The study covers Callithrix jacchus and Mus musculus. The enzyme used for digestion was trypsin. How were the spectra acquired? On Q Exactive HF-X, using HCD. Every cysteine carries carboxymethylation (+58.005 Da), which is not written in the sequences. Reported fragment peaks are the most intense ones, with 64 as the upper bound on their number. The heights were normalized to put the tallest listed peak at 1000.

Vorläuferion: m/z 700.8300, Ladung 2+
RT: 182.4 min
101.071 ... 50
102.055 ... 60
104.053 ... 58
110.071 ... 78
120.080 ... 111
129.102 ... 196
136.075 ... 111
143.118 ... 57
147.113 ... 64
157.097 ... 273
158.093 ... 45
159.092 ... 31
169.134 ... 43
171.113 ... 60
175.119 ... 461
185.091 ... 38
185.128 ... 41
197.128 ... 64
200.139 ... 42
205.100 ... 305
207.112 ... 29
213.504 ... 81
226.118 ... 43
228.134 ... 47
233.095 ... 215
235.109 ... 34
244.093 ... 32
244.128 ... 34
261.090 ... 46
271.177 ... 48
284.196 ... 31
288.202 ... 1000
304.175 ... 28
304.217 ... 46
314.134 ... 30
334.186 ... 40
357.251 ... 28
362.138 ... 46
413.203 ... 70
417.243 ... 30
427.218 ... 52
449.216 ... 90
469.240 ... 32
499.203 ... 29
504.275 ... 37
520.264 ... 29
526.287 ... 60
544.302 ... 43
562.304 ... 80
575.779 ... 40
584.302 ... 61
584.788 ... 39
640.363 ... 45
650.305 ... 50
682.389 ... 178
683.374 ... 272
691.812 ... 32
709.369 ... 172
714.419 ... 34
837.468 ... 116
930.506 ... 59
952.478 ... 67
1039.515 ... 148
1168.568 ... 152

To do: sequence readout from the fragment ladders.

In neutral form, the 2+ precursor at m/z 700.8300 has a mass of 1399.645 Da.

y series, reading in from the C-terminus, initial value water plus a proton (19.018):
y1 175.119: +156.101 = R
y2 288.202: +113.083 = L/I
y3 449.216: +161.014 = C(+58.01)
y4 562.304: +113.088 = L/I
y5 709.369: +147.065 = F
y6 837.468: +128.099 = K
y7 952.478: +115.010 = D
y8 1039.515: +87.037 = S
y9 1168.568: +129.053 = E
MH+ minus the last y ion: 232.08 = maybe M + T; order not shown

Here is the b series, read from the N-terminus and starting from a proton (1.007):
b2 233.095: +232.088 = maybe M + T; order not shown
b3 362.138: +129.043 = E

That gives [gap 232.088]ESDKFLCLR; these steps do not settle the rest. Each L may be isoleucine.

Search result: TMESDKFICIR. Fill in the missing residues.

232.088: TM, 232.088 by calculation
Its calculated mass is 1399.648 Da, and the precursor gives 1399.645.

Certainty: confident
Labelled peaks:
y2: 288.20
y1: 175.12
a2: 205.10
b2: 233.10
y5: 709.37
y9: 1168.57
y8: 1039.52
y6: 837.47
Imm-F: 120.08
y3: 449.22
y4: 562.30
y7: 952.48
Imm-E: 102.06
Imm-M: 104.05
y10++: 650.31
y2-NH3: 271.18
int(ME): 261.09
b3: 362.14
y1-NH3: 158.09
y9-H2O++: 575.78
y9++: 584.79
int(DK): 244.13
y8++: 520.26